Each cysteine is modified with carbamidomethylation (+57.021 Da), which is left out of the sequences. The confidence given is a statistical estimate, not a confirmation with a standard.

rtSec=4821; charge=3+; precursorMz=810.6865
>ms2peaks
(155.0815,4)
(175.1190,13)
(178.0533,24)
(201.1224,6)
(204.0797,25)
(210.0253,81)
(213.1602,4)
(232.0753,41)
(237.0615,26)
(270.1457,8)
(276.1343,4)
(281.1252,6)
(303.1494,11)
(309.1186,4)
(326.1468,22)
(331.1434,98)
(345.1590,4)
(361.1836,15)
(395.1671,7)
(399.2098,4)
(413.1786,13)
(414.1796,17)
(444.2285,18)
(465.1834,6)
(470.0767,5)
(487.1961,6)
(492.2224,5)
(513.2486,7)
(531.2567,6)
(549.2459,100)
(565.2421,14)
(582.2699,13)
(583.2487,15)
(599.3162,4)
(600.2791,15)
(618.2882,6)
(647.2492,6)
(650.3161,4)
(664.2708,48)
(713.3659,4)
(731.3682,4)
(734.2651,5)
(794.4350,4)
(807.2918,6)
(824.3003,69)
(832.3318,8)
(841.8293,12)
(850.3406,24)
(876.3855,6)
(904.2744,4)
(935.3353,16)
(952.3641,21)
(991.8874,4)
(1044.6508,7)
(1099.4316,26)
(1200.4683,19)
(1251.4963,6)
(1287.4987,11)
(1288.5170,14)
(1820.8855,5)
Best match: CAVISSIPGGNSSTFQCN[Deamidated]GMEGR - secure, 99%
Mods: deamidation on N18 | Elemental formula: C97H156N30O37S3 | Calculated mass: 2429.0410 Da | Precursor error: -1.4 ppm | Matched intensity: 69% | Cleavages seen: 16 of 22 | Source protein: Uncharacterized protein isoform X1 (LOC106581121, A0A1S3NSH8) | Protein's organism: Salmo salar | Neutral mass: 2429.038 Da
Identified fragments: 155.0815 is int PG | 175.1190 is y1 | 201.1224 is int IS | 204.0797 is a2 | 213.1602 is int VI | 232.0753 is b2 | 276.1343 is int FQ | 303.1494 is a3 | 326.1468 is int PGGN | 331.1434 is b3 | 361.1836 is y3 | 413.1786 is int PGGNS | 444.2285 is b4 | 492.2224 is y4 | 513.2486 is b5-18 | 531.2567 is b5 | 549.2459 is y5 | 600.2791 is b6-18 | 618.2882 is b6 | 647.2492 is y6-17 | 664.2708 is y6 | 713.3659 is b7-18 | 731.3682 is b7 | 807.2918 is y7-17 | 824.3003 is y7 | 841.8293 is y16-17(2+) | 850.3406 is y16(2+) | 935.3353 is y8-17 | 952.3641 is y8 | 1099.4316 is y9 | 1200.4683 is y10 | 1287.4987 is y11

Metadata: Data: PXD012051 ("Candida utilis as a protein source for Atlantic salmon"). The sample material stems from Salmo salar. Sample details: material: blood plasma. The protease used was trypsin. These spectra were measured on Q Exactive.